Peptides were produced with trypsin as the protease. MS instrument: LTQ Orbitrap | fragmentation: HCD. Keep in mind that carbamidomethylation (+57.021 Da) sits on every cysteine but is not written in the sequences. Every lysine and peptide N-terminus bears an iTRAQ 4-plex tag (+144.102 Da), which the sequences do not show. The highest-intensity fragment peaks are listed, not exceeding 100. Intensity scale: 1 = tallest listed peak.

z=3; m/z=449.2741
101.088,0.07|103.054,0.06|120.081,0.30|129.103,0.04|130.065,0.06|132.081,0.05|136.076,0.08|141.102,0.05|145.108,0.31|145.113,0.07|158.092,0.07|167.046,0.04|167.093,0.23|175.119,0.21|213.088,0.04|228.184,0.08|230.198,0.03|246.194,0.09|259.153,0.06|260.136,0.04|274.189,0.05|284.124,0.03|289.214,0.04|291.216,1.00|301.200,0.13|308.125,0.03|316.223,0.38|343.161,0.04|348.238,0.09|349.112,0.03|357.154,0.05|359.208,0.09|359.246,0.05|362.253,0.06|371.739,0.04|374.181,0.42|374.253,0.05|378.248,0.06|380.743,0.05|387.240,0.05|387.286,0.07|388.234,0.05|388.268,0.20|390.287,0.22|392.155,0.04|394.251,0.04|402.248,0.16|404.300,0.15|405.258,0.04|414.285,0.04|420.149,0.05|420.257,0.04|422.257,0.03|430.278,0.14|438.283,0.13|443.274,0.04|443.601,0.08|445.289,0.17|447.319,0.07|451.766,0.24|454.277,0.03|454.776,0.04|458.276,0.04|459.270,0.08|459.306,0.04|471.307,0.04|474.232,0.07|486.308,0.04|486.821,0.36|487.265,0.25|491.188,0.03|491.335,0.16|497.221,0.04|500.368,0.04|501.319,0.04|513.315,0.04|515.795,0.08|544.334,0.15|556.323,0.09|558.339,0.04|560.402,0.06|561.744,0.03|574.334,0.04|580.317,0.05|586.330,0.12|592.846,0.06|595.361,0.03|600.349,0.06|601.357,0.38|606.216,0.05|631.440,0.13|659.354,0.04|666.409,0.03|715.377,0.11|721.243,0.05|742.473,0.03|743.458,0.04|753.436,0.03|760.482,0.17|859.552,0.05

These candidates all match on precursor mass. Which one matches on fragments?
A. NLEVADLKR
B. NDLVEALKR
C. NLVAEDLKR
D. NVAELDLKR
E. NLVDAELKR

Choice B (NDLVEALKR). The counts of b and y ions that match are 6 for A, 16 for B, 6 for C, 5 for D and 9 for E.

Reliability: very high, 99%
Marked peaks:
- b2, 374.181
- y4 2+, 316.223
- y7 2+, 486.821
- whole tag, 145.108
- b3, 487.265
- y1, 175.119
- y5, 760.482
- y8 2+, 544.334
- y6 2+, 430.278
- y4, 631.440
- b4, 586.330
- b5, 715.377
- a3, 459.270
- precursor-NH3 3+, 443.601
- y1-NH3, 158.092
- y2, 447.319
- b1, 259.153
- y3, 560.402
- b2-NH3, 357.154
- y6, 859.552
- y5 2+, 380.743
- y5-H2O 2+, 371.739
- precursor-H2O 3+, 443.274
- y5-NH3, 743.458
- a4, 558.339
- y5-H2O, 742.473